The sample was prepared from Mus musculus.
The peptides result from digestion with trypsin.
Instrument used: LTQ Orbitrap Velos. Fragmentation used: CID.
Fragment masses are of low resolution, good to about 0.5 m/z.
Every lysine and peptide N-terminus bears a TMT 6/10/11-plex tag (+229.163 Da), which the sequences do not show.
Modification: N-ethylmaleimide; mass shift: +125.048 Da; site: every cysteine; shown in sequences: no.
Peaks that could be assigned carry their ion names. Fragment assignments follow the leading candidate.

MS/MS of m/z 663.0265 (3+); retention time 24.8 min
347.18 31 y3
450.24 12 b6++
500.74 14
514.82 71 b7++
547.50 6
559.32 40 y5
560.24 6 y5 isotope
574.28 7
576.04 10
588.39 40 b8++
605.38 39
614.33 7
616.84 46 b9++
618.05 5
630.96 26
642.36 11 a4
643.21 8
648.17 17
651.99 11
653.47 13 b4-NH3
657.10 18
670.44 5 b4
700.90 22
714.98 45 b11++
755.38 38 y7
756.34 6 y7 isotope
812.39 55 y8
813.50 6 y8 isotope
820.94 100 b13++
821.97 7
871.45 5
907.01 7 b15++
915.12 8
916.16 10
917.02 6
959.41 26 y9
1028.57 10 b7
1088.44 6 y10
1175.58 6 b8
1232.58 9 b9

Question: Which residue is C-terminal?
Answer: Residue: arginine (R).

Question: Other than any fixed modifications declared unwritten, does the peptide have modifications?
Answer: Modifications to report: none.

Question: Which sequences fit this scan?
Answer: RNAVTQEFGPVPDTAR
Confidence: near certain

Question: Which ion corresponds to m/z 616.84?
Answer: The peak at m/z 616.84 is b9++: the first 9 residues (RNAVTQEFG), charge 2+.

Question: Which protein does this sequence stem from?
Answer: Aconitate hydratase, mitochondrial (Aco2, Q99KI0), residues 633 to 648.

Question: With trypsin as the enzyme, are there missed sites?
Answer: It contains 1, located after R1.